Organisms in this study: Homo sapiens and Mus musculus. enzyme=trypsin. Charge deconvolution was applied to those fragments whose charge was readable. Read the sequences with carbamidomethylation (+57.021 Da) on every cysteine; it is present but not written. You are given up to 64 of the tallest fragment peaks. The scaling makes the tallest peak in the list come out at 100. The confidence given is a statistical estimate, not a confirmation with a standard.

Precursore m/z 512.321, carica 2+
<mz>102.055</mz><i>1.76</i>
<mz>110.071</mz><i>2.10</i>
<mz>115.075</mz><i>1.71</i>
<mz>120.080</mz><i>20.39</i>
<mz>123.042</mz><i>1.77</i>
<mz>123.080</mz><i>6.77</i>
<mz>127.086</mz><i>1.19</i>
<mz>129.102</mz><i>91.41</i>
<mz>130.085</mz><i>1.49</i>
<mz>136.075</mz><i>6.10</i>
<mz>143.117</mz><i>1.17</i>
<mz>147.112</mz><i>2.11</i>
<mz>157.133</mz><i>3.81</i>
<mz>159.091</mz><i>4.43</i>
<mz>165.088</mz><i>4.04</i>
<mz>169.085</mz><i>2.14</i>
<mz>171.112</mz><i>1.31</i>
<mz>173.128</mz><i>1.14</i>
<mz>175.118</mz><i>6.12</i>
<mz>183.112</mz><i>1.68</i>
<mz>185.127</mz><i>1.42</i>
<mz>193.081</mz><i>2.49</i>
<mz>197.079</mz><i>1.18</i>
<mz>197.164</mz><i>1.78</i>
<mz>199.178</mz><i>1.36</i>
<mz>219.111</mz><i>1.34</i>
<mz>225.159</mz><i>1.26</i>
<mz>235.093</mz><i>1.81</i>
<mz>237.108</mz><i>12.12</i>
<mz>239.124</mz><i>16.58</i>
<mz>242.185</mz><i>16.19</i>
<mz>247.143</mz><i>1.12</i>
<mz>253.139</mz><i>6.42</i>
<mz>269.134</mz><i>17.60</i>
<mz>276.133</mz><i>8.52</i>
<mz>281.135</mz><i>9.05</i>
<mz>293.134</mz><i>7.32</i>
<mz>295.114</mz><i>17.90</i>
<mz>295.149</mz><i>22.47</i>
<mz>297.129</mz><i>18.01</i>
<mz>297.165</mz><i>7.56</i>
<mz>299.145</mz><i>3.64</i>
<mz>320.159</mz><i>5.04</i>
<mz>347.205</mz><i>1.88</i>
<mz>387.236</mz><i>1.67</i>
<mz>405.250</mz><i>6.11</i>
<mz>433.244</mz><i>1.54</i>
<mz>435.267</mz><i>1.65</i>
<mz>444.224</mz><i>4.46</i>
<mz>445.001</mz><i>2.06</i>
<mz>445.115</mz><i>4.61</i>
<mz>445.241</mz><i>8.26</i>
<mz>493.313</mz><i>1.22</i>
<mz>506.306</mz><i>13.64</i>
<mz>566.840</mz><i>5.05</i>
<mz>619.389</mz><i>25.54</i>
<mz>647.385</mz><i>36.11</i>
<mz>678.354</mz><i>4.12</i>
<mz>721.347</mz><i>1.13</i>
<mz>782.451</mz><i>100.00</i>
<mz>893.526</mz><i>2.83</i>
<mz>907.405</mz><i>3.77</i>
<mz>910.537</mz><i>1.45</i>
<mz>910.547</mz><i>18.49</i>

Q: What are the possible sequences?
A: LKYLAFLR - 0.99

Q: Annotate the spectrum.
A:
* 782.451 = y6
* 619.389 = y5
* 120.080 = F immonium
* 910.547 = y7
* 242.185 = b2
* 506.306 = y4
* 175.118 = y1
* 405.250 = b3
* 136.075 = Y immonium
* 893.526 = y7-17
* 387.236 = b3-18
* 435.267 = y3
* 225.159 = b2-17

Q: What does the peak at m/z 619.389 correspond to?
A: For m/z 619.389, the assignment is y5: the last 5 residues (LAFLR), charge 1+.

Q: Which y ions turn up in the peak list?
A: y1, y3, y4, y5, y6 and y7.

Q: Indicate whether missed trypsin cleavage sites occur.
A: 1 (after K2).